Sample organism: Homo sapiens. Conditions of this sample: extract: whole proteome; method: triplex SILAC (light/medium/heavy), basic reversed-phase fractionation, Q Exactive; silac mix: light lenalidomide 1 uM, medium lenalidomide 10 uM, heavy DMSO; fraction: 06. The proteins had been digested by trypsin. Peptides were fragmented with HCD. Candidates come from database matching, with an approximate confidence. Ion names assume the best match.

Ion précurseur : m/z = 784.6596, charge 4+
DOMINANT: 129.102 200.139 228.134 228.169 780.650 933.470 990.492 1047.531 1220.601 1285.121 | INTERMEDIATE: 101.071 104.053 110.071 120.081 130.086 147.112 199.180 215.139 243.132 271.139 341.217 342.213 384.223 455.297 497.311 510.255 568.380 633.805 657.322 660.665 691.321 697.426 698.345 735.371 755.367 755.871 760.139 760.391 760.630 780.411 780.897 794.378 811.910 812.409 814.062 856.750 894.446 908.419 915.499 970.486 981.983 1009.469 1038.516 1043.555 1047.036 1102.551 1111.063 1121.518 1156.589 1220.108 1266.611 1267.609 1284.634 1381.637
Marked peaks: 101.071 -> imm(Q); 104.053 -> imm(M); 110.071 -> imm(H); 120.081 -> imm(F); 129.102 -> y(1)-H2O; 130.086 -> y(1)-NH3; 147.112 -> y(1); 200.139 -> int. NL-CO; 215.139 -> int. LT; 228.134 -> int. NL; 228.169 -> b(2); 243.132 -> int. IE; 341.217 -> int. NLI; 342.213 -> b(3); 455.297 -> b(4); 510.255 -> y(4); 568.380 -> b(5); 633.805 -> y(11)^2; 657.322 -> y(5); 660.665 -> y(18)^3; 691.321 -> y(12)^2; 697.426 -> b(6); 755.367 -> y(13)^2; 755.871 -> y(13)^2 13C; 794.378 -> y(6); 811.910 -> y(14)^2; 812.409 -> y(14)^2 13C; 856.750 -> y(23)^3; 894.446 -> y(24)^3; 908.419 -> y(7); 915.499 -> b(8); 933.470 -> y(17)^2; 981.983 -> y(18)-NH3^2; 990.492 -> y(18)^2; 1009.469 -> y(8); 1038.516 -> y(19)-NH3^2; 1043.555 -> b(9); 1047.036 -> y(19)^2; 1047.531 -> y(19)^2 13C; 1102.551 -> y(20)-NH3^2; 1111.063 -> y(20)^2; 1220.108 -> y(22)^2; 1220.601 -> y(22)^2 13C; 1266.611 -> y(11); 1267.609 -> y(11) 13C; 1284.634 -> y(23)^2; 1381.637 -> y(12)
Proposed sequence: VKNLIESMQINGSVLKN[Deamidated]GSLTNHFSFEK
Certainty: 0.99
Formula: C138H223N37O44S
Calculated mass: 3134.6070 Da
Share of listed intensity explained: 80%
From protein: Trifunctional purine biosynthetic protein adenosine-3 (GART, P22102)
Organism: Homo sapiens
Measured neutral mass: 3134.609 Da
Order not fixed by the main ion series: V1-K2, S7-M8, G12-V14, G18-L20, S25-E27